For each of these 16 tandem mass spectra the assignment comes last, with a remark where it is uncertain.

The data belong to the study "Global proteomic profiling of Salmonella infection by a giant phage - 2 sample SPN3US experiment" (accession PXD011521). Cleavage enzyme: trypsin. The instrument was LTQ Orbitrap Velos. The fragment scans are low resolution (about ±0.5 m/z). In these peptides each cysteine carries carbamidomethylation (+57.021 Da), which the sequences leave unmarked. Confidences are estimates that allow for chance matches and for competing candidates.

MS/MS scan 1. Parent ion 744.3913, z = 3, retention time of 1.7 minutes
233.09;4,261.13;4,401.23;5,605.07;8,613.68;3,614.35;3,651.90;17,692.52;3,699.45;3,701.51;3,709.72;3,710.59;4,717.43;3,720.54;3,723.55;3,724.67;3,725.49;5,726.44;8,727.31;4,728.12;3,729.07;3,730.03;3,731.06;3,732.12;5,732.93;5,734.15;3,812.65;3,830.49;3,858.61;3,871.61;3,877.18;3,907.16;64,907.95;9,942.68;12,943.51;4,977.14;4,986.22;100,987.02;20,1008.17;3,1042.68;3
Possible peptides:
1. [+42.0106]-MSVEKKFNIAPVNIDIENK: low, 50%
2. AEAENITTISQMVAKIEQVR: very low, 15%
Fragment matches, taking the likeliest candidate: 233.09 a2 | 651.90 y17-H2O^3 or b17-H2O^3 | 986.22 y17^2 or b17^2

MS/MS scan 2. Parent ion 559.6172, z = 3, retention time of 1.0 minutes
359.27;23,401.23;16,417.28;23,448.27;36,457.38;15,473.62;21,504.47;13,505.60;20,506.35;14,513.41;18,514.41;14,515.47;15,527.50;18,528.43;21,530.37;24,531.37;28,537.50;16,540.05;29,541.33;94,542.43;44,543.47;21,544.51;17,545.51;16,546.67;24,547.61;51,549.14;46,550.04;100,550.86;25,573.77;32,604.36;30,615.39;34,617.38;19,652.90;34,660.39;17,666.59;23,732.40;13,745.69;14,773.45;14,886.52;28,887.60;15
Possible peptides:
1. ADSVASSLITQGVDASR: very high, 99%
Fragment matches: 448.27 y4 | 547.61 y5 | 604.36 y6 | 732.40 y7 | 417.28 y8^2 | 573.77 y11^2 | 617.38 y12^2 | 652.90 y13^2 | 531.37 b6 | 537.50 b11^2 | 615.39 b13^2 | 473.62 b10^2 or y9^2 | 530.37 y10^2 or y5-NH3

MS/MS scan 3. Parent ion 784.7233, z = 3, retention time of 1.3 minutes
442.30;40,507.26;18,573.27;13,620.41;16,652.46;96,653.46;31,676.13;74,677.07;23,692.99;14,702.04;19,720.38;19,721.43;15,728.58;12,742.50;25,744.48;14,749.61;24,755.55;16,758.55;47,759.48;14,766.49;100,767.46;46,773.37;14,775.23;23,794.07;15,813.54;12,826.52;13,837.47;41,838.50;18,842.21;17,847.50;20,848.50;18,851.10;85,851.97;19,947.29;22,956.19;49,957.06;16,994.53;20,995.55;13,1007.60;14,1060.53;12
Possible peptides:
1. ASSIEHDGQAMFAGLANPLPVAR: high, 90%
Fragment matches: 442.30 y4 | 652.46 y6 | 766.49 y7 | 837.47 y8 | 1007.60 y10 | 702.04 b14^2 | 758.55 b15^2 | 794.07 b16^2 | 851.10 b17^2 | 956.19 b19^2 | 692.99 b14-H2O^2 | 653.46 y6 isotope | 767.46 y7 isotope | 838.50 y8 isotope

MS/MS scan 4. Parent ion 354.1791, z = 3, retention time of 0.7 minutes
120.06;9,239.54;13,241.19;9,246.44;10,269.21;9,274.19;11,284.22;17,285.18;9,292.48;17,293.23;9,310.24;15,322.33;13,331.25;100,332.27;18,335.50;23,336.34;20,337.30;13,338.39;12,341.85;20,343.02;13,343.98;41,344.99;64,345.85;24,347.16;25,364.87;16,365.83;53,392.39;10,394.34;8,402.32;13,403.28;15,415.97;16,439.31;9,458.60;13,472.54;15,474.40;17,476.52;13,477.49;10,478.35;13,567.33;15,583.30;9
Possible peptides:
1. GICVDNARR: very low, 30%
Fragment matches: 331.25 y2 | 402.32 y3 | 365.83 y6^2 or b7^2

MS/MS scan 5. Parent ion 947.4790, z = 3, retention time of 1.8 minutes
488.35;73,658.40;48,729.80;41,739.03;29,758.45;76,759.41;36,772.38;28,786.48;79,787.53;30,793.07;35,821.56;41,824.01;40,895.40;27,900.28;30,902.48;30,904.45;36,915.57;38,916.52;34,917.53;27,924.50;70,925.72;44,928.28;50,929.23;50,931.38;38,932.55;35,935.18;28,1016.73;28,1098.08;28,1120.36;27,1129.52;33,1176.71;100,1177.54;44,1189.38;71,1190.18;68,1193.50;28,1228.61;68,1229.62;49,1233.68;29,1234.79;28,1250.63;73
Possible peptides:
1. LAGEPSGQEFLVFTLGNEEYGIDILK via the M+1 peak: moderate, 80%
2. LAGEPSGQEFLVFTLGDEEYGIDILK: very low, 10%
Fragment matches, taking the likeliest candidate: 488.35 y4 | 658.40 y6 | 821.56 y7 | 1193.50 y10 | 1250.63 y11 | 1129.52 b11 | 1228.61 b12 | 739.03 b14^2 | 824.01 b16^2 | 1120.36 b21^2 | 1176.71 b22^2 | 1233.68 y11-NH3 | 786.48 b15-H2O^2 | 1229.62 b12 isotope

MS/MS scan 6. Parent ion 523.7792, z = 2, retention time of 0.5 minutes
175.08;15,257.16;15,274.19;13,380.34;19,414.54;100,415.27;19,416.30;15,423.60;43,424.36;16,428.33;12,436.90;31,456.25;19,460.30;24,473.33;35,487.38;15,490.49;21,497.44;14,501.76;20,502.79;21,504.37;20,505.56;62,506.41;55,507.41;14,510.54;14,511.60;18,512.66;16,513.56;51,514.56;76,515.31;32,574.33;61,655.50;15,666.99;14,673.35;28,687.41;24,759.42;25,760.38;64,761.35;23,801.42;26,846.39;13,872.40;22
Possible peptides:
1. SSANLNSVVR: very high, 99%
Fragment matches: 274.19 y2 | 460.30 y4 | 574.33 y5 | 687.41 y6 | 801.42 y7 | 436.90 y8^2 | 473.33 b5 | 257.16 y2-NH3 | 456.25 b5-NH3 | 175.08 b2 or y1 | 872.40 b9 or y8 | 514.56 parent-H2O^2

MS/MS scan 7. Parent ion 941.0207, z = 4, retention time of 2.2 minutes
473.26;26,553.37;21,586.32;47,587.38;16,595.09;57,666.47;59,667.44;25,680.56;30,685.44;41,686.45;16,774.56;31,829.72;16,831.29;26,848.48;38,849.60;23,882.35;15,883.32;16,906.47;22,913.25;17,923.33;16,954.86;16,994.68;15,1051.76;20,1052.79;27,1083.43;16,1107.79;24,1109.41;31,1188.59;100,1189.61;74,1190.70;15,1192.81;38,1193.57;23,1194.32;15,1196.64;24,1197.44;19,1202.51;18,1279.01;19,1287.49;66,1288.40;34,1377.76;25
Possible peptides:
1. VLINLLPNTAQTVGIINSELLDQLPDGAYVLNLAR: high, 90%
Fragment matches: 473.26 y4 | 586.32 y5 | 685.44 y6 | 848.48 y7 | 1188.59 y11 | 595.09 y11^2 | 829.72 y15^2 | 1107.79 y20^2 | 1192.81 y22^2 | 553.37 b5 | 666.47 b6 | 1377.76 b13 | 774.56 b15^2 | 1052.79 b20^2 | 1109.41 b21^2 | 1287.49 b24^2 | 587.38 y5 isotope | 686.45 y6 isotope | 849.60 y7 isotope | 1189.61 y11 isotope

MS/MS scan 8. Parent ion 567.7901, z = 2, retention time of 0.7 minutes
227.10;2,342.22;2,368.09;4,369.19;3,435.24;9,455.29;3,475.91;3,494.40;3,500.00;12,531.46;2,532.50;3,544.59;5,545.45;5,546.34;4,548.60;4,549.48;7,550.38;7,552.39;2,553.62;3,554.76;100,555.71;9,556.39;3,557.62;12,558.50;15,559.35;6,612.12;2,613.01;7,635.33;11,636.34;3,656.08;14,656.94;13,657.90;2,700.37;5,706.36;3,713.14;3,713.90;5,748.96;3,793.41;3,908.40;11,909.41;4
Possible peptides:
1. LLDSAAEPYR: very high, 99%
Fragment matches: 435.24 y3 | 635.33 y5 | 706.36 y6 | 793.41 y7 | 908.40 y8 | 227.10 b2 | 342.22 b3 | 700.37 b7 | 558.50 parent-H2O^2 | 636.34 y5 isotope | 909.41 y8 isotope

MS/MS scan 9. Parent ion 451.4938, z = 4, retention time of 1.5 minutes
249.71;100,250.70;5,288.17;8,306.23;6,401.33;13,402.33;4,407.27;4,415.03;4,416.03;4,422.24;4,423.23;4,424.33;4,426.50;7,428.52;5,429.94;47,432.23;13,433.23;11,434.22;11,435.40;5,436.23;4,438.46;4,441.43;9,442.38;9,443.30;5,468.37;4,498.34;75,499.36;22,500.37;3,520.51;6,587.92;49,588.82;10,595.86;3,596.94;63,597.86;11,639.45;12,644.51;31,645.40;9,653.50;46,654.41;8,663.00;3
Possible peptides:
1. MLSFGGDHFVTLPLLR: high, 90%
Fragment matches: 288.17 y2 | 401.33 y3 | 498.34 y4 | 249.71 y4^2 | 663.00 y12^2 | 442.38 y12^3 | 596.94 b11^2 | 653.50 b12^2 | 587.92 b11-H2O^2 | 644.51 b12-H2O^2 | 402.33 y3 isotope | 499.36 y4 isotope

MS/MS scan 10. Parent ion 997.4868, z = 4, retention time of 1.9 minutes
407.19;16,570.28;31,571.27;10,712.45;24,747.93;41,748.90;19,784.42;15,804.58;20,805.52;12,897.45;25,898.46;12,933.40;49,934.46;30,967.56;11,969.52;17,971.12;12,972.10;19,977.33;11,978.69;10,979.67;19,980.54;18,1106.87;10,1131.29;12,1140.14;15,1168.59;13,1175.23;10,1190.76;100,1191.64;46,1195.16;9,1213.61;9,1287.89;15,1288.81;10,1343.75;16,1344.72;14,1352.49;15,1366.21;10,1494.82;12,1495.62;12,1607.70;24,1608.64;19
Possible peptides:
1. IAPIFFNTM[+15.9949]EDAGALPIEVDVSNLNMGDVIDVYPYK: high, 90%
Fragment matches: 407.19 y3 | 570.28 y4 | 784.42 y6 | 897.45 y7 | 1168.59 y10 | 1190.76 y21^2 | 712.45 b13^2 | 1494.82 b14 | 747.93 b14^2 | 1607.70 b15 | 804.58 b15^2 | 1287.89 b24^2 | 571.27 y4 isotope | 898.46 y7 isotope | 1608.64 b15 isotope

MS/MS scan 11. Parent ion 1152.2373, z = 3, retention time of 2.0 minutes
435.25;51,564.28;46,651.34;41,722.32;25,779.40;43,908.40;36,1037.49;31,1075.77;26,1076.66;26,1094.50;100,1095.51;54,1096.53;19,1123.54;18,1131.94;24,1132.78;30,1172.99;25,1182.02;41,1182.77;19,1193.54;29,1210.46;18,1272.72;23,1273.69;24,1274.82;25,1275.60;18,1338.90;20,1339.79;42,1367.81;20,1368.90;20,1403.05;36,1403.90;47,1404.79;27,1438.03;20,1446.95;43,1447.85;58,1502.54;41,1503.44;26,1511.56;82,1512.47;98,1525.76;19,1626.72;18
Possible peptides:
1. DIHVLVSELSM[+15.9949]VNATPELLALVGEEGASEPYR: high, 90%
Fragment matches: 435.25 y3 | 564.28 y4 | 651.34 y5 | 722.32 y6 | 779.40 y7 | 908.40 y8 | 1037.49 y9 | 1094.50 y10 | 1193.54 y11 | 1182.02 y22^2 | 1339.79 b12 | 1131.94 b21^2 | 1338.90 b25^2 | 1403.05 b27^2 | 1272.72 y24-H2O^2 | 1095.51 y10 isotope

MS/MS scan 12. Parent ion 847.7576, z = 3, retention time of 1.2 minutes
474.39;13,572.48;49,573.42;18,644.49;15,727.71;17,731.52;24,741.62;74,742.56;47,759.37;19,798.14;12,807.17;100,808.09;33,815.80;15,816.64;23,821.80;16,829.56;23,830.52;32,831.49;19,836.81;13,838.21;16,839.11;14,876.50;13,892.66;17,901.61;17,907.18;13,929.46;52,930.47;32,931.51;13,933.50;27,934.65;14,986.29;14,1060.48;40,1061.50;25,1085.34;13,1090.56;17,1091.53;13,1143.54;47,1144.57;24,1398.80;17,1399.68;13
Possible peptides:
1. LEEVGCAAVMPLGAPIGSNQGLETK: high, 90%
Fragment matches: 876.50 y8 | 933.50 y9 | 1143.54 y11 | 572.48 y11^2 | 741.62 y15^2 | 807.17 y16^2 | 759.37 b7 | 830.52 b8 | 929.46 b9 | 1060.48 b10 | 1398.80 b14 | 798.14 y16-H2O^2 | 831.49 b8 isotope | 930.47 b9 isotope | 934.65 y9 isotope | 1061.50 b10 isotope | 1144.57 y11 isotope | 1399.68 b14 isotope

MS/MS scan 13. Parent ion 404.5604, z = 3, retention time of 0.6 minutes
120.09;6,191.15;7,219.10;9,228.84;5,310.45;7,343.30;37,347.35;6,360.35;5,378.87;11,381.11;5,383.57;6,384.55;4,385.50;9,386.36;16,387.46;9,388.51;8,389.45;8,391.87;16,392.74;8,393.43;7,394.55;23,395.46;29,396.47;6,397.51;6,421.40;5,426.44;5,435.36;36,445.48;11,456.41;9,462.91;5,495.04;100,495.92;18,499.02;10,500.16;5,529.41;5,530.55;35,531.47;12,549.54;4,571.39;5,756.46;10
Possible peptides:
1. VLTQGEGAIPAR: low, 60%
2. VITQGEGAIPAR: very low, 30%
Fragment matches, taking the likeliest candidate: 343.30 y3 | 456.41 y4 | 228.84 y4^2 | 756.46 b8 | 378.87 b8^2 | 435.36 b9^2 | 426.44 b9-H2O^2

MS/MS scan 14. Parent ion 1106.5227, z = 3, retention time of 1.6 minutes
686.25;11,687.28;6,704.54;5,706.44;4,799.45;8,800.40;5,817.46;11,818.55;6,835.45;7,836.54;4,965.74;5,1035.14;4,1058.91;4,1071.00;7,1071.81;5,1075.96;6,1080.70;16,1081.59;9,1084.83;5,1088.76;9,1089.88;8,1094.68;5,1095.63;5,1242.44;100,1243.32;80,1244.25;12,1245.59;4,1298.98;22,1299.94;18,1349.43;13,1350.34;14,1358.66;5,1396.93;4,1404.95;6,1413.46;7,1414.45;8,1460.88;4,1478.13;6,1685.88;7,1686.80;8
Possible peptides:
1. EAYEQTLPLLSEYSTWVGQHEGLYNAYR: high, 90%
Fragment matches: 686.25 y5 | 799.45 y6 | 1080.70 y18^2 | 1242.44 y21^2 | 1298.98 y22^2 | 1349.43 y23^2 | 1413.46 y24^2 | 835.45 b7 | 1245.59 b11 | 817.46 b7-H2O | 687.28 y5 isotope | 800.40 y6 isotope | 818.55 b7-H2O isotope | 836.54 b7 isotope

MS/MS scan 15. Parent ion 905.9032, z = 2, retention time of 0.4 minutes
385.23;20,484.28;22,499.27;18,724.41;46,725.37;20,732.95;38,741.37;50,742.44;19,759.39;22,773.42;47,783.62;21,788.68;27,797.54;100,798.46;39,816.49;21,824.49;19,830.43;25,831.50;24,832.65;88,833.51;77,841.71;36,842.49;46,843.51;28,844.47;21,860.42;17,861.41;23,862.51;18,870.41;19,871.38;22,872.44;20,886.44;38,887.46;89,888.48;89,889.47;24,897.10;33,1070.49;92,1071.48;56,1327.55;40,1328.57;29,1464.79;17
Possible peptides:
1. LRDNPQCADQEHEAK: very high, 99%
Fragment matches: 484.28 y4 | 741.37 y6 | 385.23 b3 | 499.27 b4 | 724.41 b6 | 1070.49 b9 | 1327.55 b11 | 1464.79 b12 | 732.95 b12^2 | 797.54 b13^2 | 897.10 parent-H2O^2 | 725.37 b6 isotope | 742.44 y6 isotope | 1071.48 b9 isotope | 1328.57 b11 isotope

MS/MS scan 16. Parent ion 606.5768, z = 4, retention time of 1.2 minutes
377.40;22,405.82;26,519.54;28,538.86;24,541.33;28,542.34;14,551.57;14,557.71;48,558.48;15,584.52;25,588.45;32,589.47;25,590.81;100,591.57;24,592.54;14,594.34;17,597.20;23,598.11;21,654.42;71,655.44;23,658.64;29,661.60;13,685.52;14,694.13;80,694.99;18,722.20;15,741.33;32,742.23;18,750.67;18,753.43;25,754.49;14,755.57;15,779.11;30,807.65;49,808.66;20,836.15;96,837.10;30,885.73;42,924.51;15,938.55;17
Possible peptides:
1. IADQLIVGGGIANTFVAAQGHSVGK: high, 90%
Fragment matches: 584.52 y6 | 658.64 y13^2 | 694.13 y14^2 | 750.67 y15^2 | 779.11 y16^2 | 807.65 y17^2 | 538.86 y17^3 | 836.15 y18^2 | 557.71 y18^3 | 885.73 y19^2 | 590.81 y19^3 | 541.33 b5 | 654.42 b6 | 753.43 b7 | 924.51 b10 | 655.44 b6 isotope | 754.49 b7 isotope